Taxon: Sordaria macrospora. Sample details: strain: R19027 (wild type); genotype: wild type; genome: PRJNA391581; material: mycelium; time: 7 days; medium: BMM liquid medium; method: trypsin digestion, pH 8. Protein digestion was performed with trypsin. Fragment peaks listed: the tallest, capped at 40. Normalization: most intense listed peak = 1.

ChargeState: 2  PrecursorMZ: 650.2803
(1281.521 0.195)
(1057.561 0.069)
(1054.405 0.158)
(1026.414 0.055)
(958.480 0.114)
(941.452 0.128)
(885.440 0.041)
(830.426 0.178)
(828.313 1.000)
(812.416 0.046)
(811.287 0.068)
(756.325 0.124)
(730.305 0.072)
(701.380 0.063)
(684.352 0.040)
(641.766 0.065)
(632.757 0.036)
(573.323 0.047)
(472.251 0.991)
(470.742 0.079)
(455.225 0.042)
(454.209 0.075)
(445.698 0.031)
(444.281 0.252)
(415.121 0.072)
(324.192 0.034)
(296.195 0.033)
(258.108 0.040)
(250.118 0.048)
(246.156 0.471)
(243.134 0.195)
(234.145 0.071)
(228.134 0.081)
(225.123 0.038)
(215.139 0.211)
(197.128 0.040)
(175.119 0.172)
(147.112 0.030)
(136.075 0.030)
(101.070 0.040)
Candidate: not identified
Measured neutral mass: 1298.546 Da